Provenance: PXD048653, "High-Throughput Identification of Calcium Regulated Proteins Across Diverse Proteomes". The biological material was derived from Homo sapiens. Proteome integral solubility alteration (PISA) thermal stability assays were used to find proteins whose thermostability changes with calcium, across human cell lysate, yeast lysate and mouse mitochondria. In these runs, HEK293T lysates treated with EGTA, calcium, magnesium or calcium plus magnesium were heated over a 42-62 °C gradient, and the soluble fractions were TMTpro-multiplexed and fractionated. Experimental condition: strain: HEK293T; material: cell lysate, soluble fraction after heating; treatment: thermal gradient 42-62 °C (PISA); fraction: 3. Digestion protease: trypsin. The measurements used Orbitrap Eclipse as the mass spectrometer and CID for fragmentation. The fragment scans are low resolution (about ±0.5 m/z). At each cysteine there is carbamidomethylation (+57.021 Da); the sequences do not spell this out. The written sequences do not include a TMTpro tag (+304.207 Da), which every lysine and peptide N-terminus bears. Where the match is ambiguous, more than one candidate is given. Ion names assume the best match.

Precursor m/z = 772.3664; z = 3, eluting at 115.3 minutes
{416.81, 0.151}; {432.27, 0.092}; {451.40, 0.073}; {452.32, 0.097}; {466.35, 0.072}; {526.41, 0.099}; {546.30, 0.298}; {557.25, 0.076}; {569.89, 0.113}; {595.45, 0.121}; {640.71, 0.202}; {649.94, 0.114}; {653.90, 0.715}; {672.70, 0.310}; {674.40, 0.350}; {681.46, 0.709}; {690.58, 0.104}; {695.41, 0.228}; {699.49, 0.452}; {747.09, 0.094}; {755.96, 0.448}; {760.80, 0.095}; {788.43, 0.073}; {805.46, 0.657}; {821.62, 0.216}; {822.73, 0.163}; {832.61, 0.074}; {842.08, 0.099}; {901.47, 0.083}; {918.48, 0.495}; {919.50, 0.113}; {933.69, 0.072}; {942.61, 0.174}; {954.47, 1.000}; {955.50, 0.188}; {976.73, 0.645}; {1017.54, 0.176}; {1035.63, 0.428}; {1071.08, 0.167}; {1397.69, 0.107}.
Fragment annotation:
432.27	y3 +WAR
546.30	y4 +N
674.40	y5 +Q
805.46	y6 +M
918.48	y7 +I
1017.54	y8 +V
681.46	y11(2+) +PSC
452.32	b1 +F
695.41	b3 +NE
954.47	b6 +SGD
526.41	b7(2+) +P
569.89	b8(2+) +S
649.94	b9(2+) +C
1397.69	b10 +V
699.49	b10(2+)
755.96	b11(2+) +I
821.62	b12(2+) +M
942.61	b14(2+) +QN
1035.63	b15(2+) +W
1071.08	b16(2+) +A
788.43	y6-NH3
901.47	y7-NH3
640.71	b9-H2O(2+)
690.58	b10-H2O(2+)
747.09	b11-H2O(2+)
933.69	b14-H2O(2+)
919.50	y7+i
955.50	b6+i
Likeliest peptide: FNESGDPSCVIMQNWAR
Probability correct: 99%
Modified residues: only the fixed ones | Share of listed intensity explained: 74% | Cleavages seen: 13 of 16 | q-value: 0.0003 | Observed mass: 2314.077 Da | Order not shown by the fragments: N2-E3, S4-D6